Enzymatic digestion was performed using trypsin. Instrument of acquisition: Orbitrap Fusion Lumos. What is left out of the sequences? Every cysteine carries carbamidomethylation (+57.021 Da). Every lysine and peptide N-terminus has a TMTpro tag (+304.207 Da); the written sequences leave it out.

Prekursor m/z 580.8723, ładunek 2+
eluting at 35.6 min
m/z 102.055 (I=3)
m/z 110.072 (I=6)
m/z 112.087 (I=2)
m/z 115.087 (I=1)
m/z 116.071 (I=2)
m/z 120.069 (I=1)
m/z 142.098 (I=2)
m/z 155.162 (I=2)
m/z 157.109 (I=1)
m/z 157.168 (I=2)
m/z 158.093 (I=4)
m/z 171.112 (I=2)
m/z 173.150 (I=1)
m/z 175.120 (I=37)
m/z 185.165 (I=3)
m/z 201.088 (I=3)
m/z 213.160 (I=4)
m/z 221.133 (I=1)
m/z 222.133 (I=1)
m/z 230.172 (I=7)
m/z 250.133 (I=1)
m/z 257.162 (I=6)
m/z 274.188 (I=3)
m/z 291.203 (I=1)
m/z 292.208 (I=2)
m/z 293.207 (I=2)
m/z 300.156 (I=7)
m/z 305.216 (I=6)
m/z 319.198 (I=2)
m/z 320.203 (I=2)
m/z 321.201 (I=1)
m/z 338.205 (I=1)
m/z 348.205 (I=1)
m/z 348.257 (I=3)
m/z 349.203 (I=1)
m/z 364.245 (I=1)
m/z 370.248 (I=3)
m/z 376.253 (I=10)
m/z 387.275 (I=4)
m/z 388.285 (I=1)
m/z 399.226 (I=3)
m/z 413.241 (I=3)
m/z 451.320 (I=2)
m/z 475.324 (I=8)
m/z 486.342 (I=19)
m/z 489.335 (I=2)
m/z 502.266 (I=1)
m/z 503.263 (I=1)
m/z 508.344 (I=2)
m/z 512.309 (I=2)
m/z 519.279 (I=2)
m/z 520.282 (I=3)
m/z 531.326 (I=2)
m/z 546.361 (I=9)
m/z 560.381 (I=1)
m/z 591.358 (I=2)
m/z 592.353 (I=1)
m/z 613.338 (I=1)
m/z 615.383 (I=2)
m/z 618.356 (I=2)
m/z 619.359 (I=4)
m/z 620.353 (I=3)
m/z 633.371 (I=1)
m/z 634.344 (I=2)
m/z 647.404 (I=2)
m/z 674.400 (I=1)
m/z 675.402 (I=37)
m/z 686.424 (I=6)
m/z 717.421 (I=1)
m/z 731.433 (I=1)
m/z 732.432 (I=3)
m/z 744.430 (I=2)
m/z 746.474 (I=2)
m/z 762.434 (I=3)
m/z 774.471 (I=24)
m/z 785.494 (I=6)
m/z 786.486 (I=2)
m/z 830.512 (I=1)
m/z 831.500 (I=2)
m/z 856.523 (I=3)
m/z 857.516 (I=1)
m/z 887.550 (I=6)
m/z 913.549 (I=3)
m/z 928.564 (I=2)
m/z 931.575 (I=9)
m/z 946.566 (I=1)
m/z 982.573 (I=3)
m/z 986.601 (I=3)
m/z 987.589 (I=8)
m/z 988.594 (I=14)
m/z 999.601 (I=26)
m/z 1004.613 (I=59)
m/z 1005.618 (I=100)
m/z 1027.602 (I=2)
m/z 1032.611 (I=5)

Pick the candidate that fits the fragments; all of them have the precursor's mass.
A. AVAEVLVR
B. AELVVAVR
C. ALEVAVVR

Chosen: A (AVAEVLVR).

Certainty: very strong, 99%
Ion assignments: 175.12 is y1, 675.40 is b4, 774.47 is b5, 486.34 is y4, 376.25 is b1, 546.36 is b3, 475.32 is b2, 300.16 is VAE internal, 887.55 is b6, 785.49 is y7, 257.16 is y2-17, 686.42 is y6, 305.22 is intact tag, 158.09 is y1-17, 387.28 is y3, 274.19 is y2, 102.06 is imm E, 370.25 is y3-17, 399.23 is VAEV internal, 348.26 is a1, 413.24 is AEVL internal, 112.09 is imm R-17, 746.47 is a5, 647.40 is a4, 615.38 is y5, 157.11 is y1-18